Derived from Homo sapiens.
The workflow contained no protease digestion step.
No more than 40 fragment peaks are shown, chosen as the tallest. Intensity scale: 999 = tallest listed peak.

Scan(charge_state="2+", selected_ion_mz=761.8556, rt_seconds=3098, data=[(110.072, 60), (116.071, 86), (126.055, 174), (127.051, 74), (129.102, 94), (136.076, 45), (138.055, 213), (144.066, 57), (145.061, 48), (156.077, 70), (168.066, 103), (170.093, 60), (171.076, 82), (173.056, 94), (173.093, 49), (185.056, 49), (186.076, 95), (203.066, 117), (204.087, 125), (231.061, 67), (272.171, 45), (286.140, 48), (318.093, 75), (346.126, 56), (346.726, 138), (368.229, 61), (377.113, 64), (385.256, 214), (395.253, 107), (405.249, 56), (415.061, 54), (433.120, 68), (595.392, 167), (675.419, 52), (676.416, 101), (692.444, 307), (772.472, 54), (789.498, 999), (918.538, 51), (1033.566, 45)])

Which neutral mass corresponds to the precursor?
Neutral mass: 1521.697 Da; formula: (m/z − 1.00728) × 2.

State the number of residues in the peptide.
It contains 14 residues.

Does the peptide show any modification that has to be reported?
Negative.

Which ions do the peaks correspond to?
mz,ion
385.26,y3 +PRL
595.39,y5 +PL
692.44,y6 +P
789.50,y7 +P
395.25,y7 2+
918.54,y8 +E
1033.57,y9 +D
173.06,b2 +GD
368.23,y3-NH3
675.42,y6-NH3
772.47,y7-NH3
145.06,a2
185.06,internal DS-H2O
203.07,internal DS
231.06,internal DD
318.09,internal DSD
405.25,internal PPPL
433.12,internal DSDD

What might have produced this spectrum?
GDSDDDEPPPLPRL
Match probability: 0.99

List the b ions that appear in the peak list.
b2.

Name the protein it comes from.
Membrane-associated progesterone receptor component 1 (PGRMC1, O00264), residues 55 to 68.

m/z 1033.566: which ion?
m/z 1033.566 is labelled y9, which refers to the last 9 residues (DEPPPLPRL), charge 1+.

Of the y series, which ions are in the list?
y3, y5, y6, y7, y8 and y9.